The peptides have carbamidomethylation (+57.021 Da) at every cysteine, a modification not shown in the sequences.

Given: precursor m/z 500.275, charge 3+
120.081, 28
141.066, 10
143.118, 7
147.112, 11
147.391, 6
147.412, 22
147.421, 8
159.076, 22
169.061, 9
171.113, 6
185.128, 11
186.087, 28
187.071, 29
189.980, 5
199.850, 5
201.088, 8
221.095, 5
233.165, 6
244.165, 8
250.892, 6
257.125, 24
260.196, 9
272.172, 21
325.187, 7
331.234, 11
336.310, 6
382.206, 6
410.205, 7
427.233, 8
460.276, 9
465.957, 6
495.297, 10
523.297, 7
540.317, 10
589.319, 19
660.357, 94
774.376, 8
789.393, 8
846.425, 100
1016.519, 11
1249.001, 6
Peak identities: y(1) +K at 147.112, y(2) +L at 260.196, y(3) +A at 331.234, y(4) +E at 460.276, y(5) +E at 589.319, y(6) +A at 660.357, y(7) +E at 789.393, y(8) +G at 846.425, y(10) +GL at 1016.519, b(2) +GQ at 186.087, b(3) +A at 257.125, b(6) +LLG at 540.317, b(2)-NH3 at 169.061, internal-LG-CO at 143.118, internal-GE-CO at 159.076, internal-LG at 171.113, internal-AL at 185.128, internal-GE at 187.071, internal-EA at 201.088
Putative IDs:
1. GQALLGLGEAEEALK (very strong)
PTMs: none | Formula: C65H111N17O23 | Theoretical neutral mass: 1497.8039 Da | Matched intensity: 68% | Organism: Trichoplusia ni | Measured neutral mass: 1497.803 Da | Order not shown by the fragments: G1-Q2

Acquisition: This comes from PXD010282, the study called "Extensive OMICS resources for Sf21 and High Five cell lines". Species in the dataset: Spodoptera frugiperda and Trichoplusia ni. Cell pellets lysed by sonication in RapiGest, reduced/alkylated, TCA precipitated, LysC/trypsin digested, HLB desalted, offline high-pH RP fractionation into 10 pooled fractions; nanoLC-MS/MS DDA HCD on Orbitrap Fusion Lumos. The sample: strain: High Five; material: cells; extract: tryptic peptides, high pH reversed-phase prefractionated; method: MaxQuant Andromeda peak list, HCD FTMS. The peptides come from proteins digested with trypsin. Processing: isotope clusters collapsed and converted to charge 1; other peaks left as measured.